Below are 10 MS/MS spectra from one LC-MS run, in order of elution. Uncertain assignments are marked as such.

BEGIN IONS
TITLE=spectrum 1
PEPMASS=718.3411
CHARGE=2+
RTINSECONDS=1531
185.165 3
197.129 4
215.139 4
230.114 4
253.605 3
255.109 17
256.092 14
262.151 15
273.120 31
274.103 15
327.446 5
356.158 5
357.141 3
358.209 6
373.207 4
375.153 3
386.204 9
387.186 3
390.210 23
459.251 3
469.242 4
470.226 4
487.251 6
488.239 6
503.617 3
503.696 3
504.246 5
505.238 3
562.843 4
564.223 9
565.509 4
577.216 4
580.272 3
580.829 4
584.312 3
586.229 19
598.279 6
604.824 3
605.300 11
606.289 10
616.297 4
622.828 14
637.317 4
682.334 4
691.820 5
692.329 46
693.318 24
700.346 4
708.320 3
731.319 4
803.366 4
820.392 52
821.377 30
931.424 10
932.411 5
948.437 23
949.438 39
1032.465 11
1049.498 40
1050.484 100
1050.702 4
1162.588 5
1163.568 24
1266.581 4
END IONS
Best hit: GSQITQ[+0.9840]QSTNQSR - high
Calculated mass: 1434.6699 Da
Protein match: Cyclin-dependent kinase 9 (CDK9, P50750)
Protein's organism: Homo sapiens
Order not shown by the fragments: G1-Q3, T9-N10, S12-R13
Peak annotations: 197.129 is IT-H2O internal; 215.139 is IT internal; 255.109 is b3-H2O; 256.092 is b3-NH3; 262.151 is y2; 273.120 is b3; 358.209 is a4; 386.204 is b4; 390.210 is y3; 469.242 is b5-H2O; 470.226 is b5-NH3; 487.251 is b5; 598.279 is b6-H2O; 605.300 is y5; 616.297 is b6; 637.317 is y11-H2O(2+); 692.329 is y6; 803.366 is y7-NH3; 820.392 is y7; 931.424 is y8-H2O; 932.411 is y8-NH3; 949.438 is y8; 1032.465 is y9-H2O; 1050.484 is y9; 1163.568 is y10

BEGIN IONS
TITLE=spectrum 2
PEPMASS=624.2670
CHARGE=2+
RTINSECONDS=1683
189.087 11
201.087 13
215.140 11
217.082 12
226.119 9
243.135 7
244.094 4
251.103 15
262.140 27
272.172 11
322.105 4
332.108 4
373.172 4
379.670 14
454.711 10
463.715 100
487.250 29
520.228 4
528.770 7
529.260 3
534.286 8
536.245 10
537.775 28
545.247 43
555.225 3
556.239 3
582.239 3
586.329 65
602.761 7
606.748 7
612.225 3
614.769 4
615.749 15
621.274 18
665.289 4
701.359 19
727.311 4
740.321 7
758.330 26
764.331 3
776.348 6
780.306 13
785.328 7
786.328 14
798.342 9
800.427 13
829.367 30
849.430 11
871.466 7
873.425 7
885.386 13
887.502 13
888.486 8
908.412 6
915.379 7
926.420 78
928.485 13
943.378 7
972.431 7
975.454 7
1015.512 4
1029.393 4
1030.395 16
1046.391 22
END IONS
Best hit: [+43.0058]-DYPAHTEEDK - very high
Calculated mass: 1246.5102 Da
Protein match: Regulator of microtubule dynamics protein 1 (RMDN1, Q96DB5)
Protein's organism: Homo sapiens
Order not shown by the fragments: D9-K10
Peak annotations: 262.140 is y2; 322.105 is b2; 373.172 is y3-H2O; 379.670 is y6(2+); 454.711 is y8-H2O(2+); 463.715 is y8(2+); 520.228 is y4; 536.245 is y9-H2O(2+); 545.247 is y9(2+); 615.749 is p-NH3(2+); 621.274 is y5; 665.289 is PAHTEE internal; 740.321 is y6-H2O; 758.330 is y6; 829.367 is y7; 908.412 is y8-H2O; 926.420 is y8

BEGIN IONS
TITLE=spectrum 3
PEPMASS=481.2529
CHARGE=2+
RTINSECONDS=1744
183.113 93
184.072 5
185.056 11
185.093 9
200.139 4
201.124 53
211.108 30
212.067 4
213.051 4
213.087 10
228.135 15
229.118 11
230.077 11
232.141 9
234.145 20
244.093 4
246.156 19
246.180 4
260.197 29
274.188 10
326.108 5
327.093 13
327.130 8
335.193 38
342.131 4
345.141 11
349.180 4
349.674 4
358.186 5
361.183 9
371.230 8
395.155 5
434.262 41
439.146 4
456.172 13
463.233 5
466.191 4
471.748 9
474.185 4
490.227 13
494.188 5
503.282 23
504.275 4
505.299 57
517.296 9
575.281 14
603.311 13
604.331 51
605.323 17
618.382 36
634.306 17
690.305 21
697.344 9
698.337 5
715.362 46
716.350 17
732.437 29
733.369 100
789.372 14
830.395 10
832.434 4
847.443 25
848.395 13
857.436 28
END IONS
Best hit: NN[+0.9840]NLAVTSK - high; else N[+0.9840]NNLAVTSK - very low
The doubt is over which residue is modified.
Calculated mass: 960.4876 Da
Protein match: V-type proton ATPase subunit C 1 (ATP6V1C1, P21283)
Protein's organism: Homo sapiens
Order not shown by the fragments: N1-N2, S8-K9
Peak annotations (top candidate): 212.067 is b2-H2O; 213.051 is b2-NH3; 230.077 is b2; 234.145 is y2; 326.108 is b3-H2O; 327.093 is b3-NH3; 335.193 is y3; 434.262 is y4; 505.299 is y5; 618.382 is y6

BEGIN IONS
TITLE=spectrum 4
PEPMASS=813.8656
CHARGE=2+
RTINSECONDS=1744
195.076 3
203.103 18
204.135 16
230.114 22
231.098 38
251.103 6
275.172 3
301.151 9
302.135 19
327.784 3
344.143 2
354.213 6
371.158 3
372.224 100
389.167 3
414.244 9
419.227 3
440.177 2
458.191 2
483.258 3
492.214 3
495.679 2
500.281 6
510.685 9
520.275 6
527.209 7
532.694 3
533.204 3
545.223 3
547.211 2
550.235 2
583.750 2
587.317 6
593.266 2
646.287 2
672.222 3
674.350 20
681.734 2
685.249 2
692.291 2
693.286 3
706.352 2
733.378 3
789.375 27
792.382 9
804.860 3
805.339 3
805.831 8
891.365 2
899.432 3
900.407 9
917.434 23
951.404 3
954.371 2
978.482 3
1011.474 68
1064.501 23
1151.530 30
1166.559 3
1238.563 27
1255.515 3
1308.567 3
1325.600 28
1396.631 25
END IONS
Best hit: TQ[+0.9840]ASSSFQDSSQPAGK - very high
Calculated mass: 1625.7169 Da
Protein match: 28S rRNA (cytosine(4447)-C(5))-methyltransferase (NOP2, P46087)
Protein's organism: Homo sapiens
Order not shown by the fragments: T1-Q2, G15-K16
Peak annotations: 203.103 is a2; 204.135 is y2; 231.098 is b2; 275.172 is y3; 302.135 is b3; 354.213 is y4-H2O; 371.158 is b4-H2O; 372.224 is y4; 389.167 is b4; 458.191 is b5-H2O; 483.258 is y5-NH3; 500.281 is y5; 545.223 is b6-H2O; 587.317 is y6; 674.350 is y7; 692.291 is b7-H2O; 789.375 is y8; 804.860 is p-H2O(2+); 900.407 is y9-NH3; 917.434 is y9; 1064.501 is y10; 1151.530 is y11; 1238.563 is y12; 1255.515 is b12; 1308.567 is y13-NH3; 1325.600 is y13; 1396.631 is y14

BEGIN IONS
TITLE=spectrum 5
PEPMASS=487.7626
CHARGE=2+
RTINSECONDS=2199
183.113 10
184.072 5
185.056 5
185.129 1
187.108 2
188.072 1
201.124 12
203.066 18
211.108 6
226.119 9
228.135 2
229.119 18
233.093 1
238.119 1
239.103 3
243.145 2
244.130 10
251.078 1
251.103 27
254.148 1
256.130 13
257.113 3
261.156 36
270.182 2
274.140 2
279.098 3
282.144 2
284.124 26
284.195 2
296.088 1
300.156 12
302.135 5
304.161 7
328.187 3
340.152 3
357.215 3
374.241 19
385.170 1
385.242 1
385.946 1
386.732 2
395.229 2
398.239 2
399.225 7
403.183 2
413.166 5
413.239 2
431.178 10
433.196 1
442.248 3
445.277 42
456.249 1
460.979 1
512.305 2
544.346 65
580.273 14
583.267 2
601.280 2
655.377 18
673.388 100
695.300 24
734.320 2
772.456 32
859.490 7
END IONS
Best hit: N[+0.9840]SVEVALNK - very high
Calculated mass: 973.5080 Da
Protein match: Tyrosine--tRNA ligase, cytoplasmic (YARS1, P54577)
Protein's organism: Homo sapiens
Order not shown by the fragments: N8-K9
Peak annotations: 185.056 is b2-H2O; 185.129 is AL internal; 187.108 is SV internal; 201.124 is VE-CO internal; 203.066 is b2; 211.108 is VE-H2O internal; 228.135 is LN internal; 229.119 is VE internal; 243.145 is y2-H2O; 244.130 is y2-NH3; 261.156 is y2; 274.140 is a3; 282.144 is EVA-H2O internal; 284.124 is b3-H2O; 284.195 is VAL internal; 300.156 is EVA internal; 302.135 is b3; 328.187 is VEV internal; 357.215 is y3-NH3; 374.241 is y3; 386.732 is y7(2+); 398.239 is VALN internal; 399.225 is VEVA internal; 403.183 is a4; 413.166 is b4-H2O; 413.239 is EVAL internal; 431.178 is b4; 445.277 is y4; 544.346 is y5; 583.267 is b6-H2O; 601.280 is b6; 655.377 is y6-H2O; 673.388 is y6; 772.456 is y7; 859.490 is y8

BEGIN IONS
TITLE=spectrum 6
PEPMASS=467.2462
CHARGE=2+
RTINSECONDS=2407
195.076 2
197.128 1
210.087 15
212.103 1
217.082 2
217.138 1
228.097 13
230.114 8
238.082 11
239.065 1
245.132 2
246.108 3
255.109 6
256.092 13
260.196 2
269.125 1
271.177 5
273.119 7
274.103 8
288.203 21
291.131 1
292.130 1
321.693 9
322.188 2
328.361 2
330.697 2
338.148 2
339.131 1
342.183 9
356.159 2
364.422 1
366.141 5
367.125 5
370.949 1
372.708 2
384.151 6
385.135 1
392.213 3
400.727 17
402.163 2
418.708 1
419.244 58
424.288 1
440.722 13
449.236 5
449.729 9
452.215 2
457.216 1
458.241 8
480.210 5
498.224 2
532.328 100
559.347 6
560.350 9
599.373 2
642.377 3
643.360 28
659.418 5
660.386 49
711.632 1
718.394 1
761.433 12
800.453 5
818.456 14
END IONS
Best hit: N[+0.9840]GTQLMIR - very high
Calculated mass: 932.4750 Da
Protein match: Tyrosyl-DNA phosphodiesterase 1 (TDP1, Q9NUW8)
Protein's organism: Homo sapiens
Order not shown by the fragments: I7-R8
Peak annotations: 212.103 is TQ-H2O internal; 217.138 is LM-CO internal; 230.114 is TQ internal; 245.132 is LM internal; 246.108 is a3; 256.092 is b3-H2O; 271.177 is y2-NH3; 274.103 is b3; 288.203 is y2; 330.697 is y5(2+); 372.708 is y6-NH3(2+); 384.151 is b4-H2O; 385.135 is b4-NH3; 400.727 is y7-H2O(2+); 402.163 is b4; 419.244 is y3; 458.241 is p-H2O(2+); 498.224 is b5-NH3; 532.328 is y4; 643.360 is y5-NH3; 660.386 is y5; 761.433 is y6; 818.456 is y7

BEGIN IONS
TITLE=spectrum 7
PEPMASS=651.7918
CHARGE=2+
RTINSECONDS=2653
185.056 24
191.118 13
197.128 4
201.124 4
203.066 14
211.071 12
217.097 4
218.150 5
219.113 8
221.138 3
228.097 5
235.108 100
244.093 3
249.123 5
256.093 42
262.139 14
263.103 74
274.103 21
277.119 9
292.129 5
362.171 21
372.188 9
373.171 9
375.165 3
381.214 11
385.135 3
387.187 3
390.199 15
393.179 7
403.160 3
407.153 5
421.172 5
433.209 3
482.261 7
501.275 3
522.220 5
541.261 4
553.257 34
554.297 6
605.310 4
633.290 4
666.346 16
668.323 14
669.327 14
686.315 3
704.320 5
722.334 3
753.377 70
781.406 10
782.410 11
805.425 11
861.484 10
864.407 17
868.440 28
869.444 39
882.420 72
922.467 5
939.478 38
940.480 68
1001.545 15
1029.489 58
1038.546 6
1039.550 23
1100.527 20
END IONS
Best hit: N[+0.9840]SAFESLYQDK - high
Calculated mass: 1301.5776 Da
Protein match: U5 small nuclear ribonucleoprotein 200 kDa helicase (SNRNP200, O75643)
Protein's organism: Homo sapiens
Order not shown by the fragments: N1-S2, D10-K11
Peak annotations: 185.056 is b2-H2O; 191.118 is AF-CO internal; 201.124 is SL internal; 203.066 is b2; 219.113 is AF internal; 244.093 is QD internal; 249.123 is FE-CO internal; 256.093 is b3-H2O; 262.139 is y2; 274.103 is b3; 277.119 is FE internal; 292.129 is YQ internal; 372.188 is y3-H2O; 373.171 is y3-NH3; 390.199 is y3; 393.179 is a4; 403.160 is b4-H2O; 421.172 is b4; 553.257 is y4; 666.346 is y5; 753.377 is y6; 864.407 is y7-H2O; 882.420 is y7; 1029.489 is y8; 1100.527 is y9
Probably mixed in: DFVASIDATYAK, 2+, precursor 650.83. Ions: 218.150 is y2; 263.103 is b2; 362.171 is b3; 381.214 is y3; 433.209 is b4; 482.261 is y4; 668.323 is y6; 781.406 is y7; 868.440 is y8; 939.478 is y9; 1038.546 is y10

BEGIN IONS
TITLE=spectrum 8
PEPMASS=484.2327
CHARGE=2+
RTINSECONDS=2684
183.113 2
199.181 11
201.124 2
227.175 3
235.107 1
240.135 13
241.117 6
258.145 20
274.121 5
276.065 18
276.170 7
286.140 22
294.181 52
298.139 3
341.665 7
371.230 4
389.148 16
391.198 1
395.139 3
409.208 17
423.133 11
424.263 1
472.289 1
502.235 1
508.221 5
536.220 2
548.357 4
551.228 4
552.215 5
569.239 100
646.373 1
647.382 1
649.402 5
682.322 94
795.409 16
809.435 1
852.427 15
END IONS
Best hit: N[+0.9840]GLIC[+57.0215]DFK - very high
Calculated mass: 966.4481 Da
Protein match: Vasculin (GPBP1, Q86WP2)
Protein's organism: Homo sapiens
Order not shown by the fragments: F7-K8
Peak annotations: 199.181 is LI-CO internal; 227.175 is LI internal; 258.145 is a3; 274.121 is IC[+57.0215] internal; 276.065 is C[+57.0215]D internal; 276.170 is y2-H2O; 286.140 is b3; 294.181 is y2; 341.665 is y5(2+); 389.148 is IC[+57.0215]D internal; 391.198 is y3-H2O; 409.208 is y3; 423.133 is C[+57.0215]DF internal; 502.235 is LIC[+57.0215]D internal; 536.220 is IC[+57.0215]DF internal; 551.228 is y4-H2O; 552.215 is y4-NH3; 569.239 is y4; 682.322 is y5; 795.409 is y6; 852.427 is y7

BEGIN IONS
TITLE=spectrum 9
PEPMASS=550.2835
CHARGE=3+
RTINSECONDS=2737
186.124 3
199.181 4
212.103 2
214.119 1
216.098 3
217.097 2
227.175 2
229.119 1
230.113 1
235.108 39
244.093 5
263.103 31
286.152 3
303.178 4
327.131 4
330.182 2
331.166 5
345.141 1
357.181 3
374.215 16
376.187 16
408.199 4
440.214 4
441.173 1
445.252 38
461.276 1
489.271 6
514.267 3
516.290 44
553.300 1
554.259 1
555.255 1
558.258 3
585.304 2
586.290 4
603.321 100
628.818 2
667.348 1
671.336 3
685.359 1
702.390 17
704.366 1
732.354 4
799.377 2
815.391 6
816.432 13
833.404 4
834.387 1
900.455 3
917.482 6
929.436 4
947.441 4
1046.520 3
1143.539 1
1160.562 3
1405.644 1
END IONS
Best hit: N[+0.9840]FILDQTNVSAAAQR - very high
Calculated mass: 1647.8216 Da
Protein match: Heterogeneous nuclear ribonucleoprotein U (HNRNPU, Q00839)
Protein's organism: Homo sapiens
Order not shown by the fragments: N1-F2, D5-Q6, Q14-R15
Peak annotations: 186.124 is NV-CO internal; 199.181 is IL-CO internal; 212.103 is QT-H2O internal; 214.119 is NV internal; 216.098 is TN internal; 227.175 is IL internal; 229.119 is LD internal; 230.113 is QT internal; 235.108 is a2; 244.093 is DQ internal; 263.103 is b2; 286.152 is y2-NH3; 303.178 is y2; 327.131 is DQT-H2O internal; 345.141 is DQT internal; 374.215 is y3; 376.187 is b3; 445.252 is y4; 461.276 is a4; 489.271 is b4; 514.267 is y10-H2O(2+); 516.290 is y5; 586.290 is b5-H2O; 603.321 is y6; 628.818 is y12-NH3(2+); 685.359 is y7-NH3; 702.390 is y7; 704.366 is a6; 732.354 is b6; 815.391 is b7-H2O; 816.432 is y8; 833.404 is b7; 900.455 is y9-NH3; 917.482 is y9; 929.436 is b8-H2O; 947.441 is b8; 1046.520 is b9; 1143.539 is y11-NH3; 1160.562 is y11

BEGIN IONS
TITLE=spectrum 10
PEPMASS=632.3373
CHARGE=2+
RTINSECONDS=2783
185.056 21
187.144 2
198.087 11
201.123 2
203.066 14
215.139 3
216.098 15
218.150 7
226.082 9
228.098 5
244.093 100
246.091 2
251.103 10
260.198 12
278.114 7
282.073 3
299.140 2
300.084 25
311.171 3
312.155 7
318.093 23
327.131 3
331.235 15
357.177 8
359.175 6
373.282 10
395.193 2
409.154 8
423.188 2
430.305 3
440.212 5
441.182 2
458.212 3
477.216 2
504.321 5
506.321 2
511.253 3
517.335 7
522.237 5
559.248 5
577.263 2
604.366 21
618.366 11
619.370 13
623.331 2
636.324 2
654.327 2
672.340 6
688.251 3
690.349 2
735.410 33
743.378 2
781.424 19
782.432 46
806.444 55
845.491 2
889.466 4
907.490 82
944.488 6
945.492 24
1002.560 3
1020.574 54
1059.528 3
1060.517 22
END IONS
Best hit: NQ[+0.9840]LTAMSSVLAK - low; else N[+0.9840]QLTAMSSVLAK - low
The doubt is over which residue is modified.
Protein match: Eukaryotic translation initiation factor 3 subunit A (EIF3A, Q14152)
Protein's organism: Homo sapiens
Peak annotations (top candidate): 187.144 is LT-CO internal; 201.123 is y2-NH3; 215.139 is LT internal; 216.098 is a2; 218.150 is y2; 226.082 is b2-H2O; 244.093 is b2; 331.235 is y3; 357.177 is b3; 430.305 is y4; 440.212 is b4-H2O; 511.253 is b5-H2O; 517.335 is y5; 604.366 is y6; 623.331 is p-H2O(2+); 735.410 is y7; 806.444 is y8; 907.490 is y9; 1002.560 is y10-H2O; 1020.574 is y10

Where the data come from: Derived from Homo sapiens. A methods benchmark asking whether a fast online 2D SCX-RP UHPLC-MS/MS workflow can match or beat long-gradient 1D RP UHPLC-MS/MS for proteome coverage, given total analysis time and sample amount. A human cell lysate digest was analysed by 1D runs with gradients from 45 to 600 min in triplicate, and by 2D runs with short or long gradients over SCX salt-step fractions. Sample conditions: run type: fraction series; material: cell lysate tryptic digest; method: 2D SCX-RP UHPLC-MS/MS, short gradients; fraction: SCX 5 mM salt step. Digestion protease: trypsin. Fragment ions were generated by HCD.